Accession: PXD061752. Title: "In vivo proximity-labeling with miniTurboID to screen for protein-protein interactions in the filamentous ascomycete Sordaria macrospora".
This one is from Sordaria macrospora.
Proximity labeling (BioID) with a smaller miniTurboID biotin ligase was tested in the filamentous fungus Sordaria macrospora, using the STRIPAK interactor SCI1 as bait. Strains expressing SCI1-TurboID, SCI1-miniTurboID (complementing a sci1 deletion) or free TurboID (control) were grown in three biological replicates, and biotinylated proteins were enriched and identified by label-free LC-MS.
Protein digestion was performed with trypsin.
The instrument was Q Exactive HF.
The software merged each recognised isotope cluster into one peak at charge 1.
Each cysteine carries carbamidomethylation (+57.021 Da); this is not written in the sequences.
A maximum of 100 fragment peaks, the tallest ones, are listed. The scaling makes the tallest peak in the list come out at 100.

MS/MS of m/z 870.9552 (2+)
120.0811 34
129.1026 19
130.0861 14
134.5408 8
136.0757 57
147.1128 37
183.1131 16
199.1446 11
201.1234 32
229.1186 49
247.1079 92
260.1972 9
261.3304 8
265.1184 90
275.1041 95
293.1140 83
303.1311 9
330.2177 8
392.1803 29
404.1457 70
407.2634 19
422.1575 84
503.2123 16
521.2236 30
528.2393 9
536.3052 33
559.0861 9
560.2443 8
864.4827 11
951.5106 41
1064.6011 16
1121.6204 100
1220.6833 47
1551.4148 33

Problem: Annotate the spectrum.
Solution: {"147.1128": "y1", "260.1972": "y2", "407.2634": "y3", "536.3052": "y4", "864.4827": "y7", "951.5106": "y8", "1064.6011": "y9", "1121.6204": "y10", "1220.6833": "y11", "293.1140": "b2", "422.1575": "b3", "521.2236": "b4", "129.1026": "y1-H2O", "130.0861": "y1-NH3", "275.1041": "b2-H2O", "404.1457": "b3-H2O", "503.2123": "b4-H2O", "265.1184": "a2", "183.1131": "int LS-H2O", "199.1446": "int VV", "201.1234": "int LS", "229.1186": "int EV", "303.1311": "int STN", "392.1803": "int YEV", "120.0811": "immonium F", "136.0757": "immonium Y"}

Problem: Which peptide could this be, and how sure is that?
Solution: {"EYEVVGLSTNIEFLK": 0.99}

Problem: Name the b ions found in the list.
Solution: b2, b3 and b4.

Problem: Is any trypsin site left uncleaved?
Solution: Count: 0.

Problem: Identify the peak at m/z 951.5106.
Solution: Peak m/z 951.5106 -> y8: the last 8 residues (STNIEFLK), charge 1+.